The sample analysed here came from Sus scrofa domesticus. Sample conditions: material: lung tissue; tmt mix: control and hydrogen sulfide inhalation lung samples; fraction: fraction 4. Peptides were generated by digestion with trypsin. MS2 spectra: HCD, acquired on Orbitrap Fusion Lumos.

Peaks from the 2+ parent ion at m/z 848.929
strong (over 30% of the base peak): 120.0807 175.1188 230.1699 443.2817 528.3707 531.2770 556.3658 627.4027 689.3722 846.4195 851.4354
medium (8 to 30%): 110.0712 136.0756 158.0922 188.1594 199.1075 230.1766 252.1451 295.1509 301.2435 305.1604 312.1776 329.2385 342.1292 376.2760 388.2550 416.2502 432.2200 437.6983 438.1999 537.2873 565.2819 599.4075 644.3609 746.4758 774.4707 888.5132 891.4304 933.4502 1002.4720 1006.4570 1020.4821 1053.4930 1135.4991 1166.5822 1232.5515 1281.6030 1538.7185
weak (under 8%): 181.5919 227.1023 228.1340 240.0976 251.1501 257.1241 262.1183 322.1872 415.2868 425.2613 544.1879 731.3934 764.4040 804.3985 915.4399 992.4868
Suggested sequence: [+229.1629]-WDISDSSVQQFR (prob. 0.99)
Elemental formula: C72[13C]4H114N19[15N]O24
Order taken from the database: V8-Q10
What each peak is: 120.0807 imm(F), 158.0922 y1-NH3, 175.1188 y1, 230.1699 whole tag, 305.1604 y2-NH3, 322.1872 y2, 388.2550 a1, 416.2502 b1, 531.2770 b2, 644.3609 b3, 731.3934 b4, 764.4040 y6, 846.4195 b5, 851.4354 y7, 915.4399 b6-H2O, 933.4502 b6, 992.4868 a7, 1002.4720 b7-H2O, 1020.4821 b7, 1053.4930 y9, 1166.5822 y10, 1281.6030 y11